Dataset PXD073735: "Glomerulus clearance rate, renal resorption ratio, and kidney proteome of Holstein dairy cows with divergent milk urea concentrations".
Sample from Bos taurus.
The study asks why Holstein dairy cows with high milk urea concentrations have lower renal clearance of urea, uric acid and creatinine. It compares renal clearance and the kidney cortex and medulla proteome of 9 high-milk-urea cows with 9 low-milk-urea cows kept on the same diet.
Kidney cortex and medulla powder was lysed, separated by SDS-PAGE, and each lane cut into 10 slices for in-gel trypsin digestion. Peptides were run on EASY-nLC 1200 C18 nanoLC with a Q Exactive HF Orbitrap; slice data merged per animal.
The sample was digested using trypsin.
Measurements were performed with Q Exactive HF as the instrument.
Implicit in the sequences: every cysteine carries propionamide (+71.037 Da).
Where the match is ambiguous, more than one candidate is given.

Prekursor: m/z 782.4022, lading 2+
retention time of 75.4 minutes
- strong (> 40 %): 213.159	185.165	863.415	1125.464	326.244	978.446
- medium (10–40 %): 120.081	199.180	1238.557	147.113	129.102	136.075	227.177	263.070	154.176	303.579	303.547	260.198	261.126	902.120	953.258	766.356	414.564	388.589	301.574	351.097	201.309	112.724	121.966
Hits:
1. LVILM[+15.9949]DPFEDDLK (almost certain)
Modified residues: oxidation on M5 | Chemical formula: C71H114N14O23S | Calculated mass: 1562.7902 Da | Explained intensity: 74% | Bond coverage: 8 of 12 | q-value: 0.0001 | From protein: Long-chain-fatty-acid--CoA ligase (ACSL5, A0AAA9U1A1) | Location: 241-253 | Species: Bos taurus
Peaks accounted for: y1 = 147.113, y2 = 260.198, y6 = 766.356, y7 = 863.415, y8 = 978.446, y9 = 1125.464, y10 = 1238.557, b2 = 213.159, b3 = 326.244, y1-H2O = 129.102, a2 = 185.165, IL-CO internal = 199.180, IL internal = 227.177, LM[+15.9949] internal = 261.126, M[+15.9949]D internal = 263.070, Imm-F = 120.081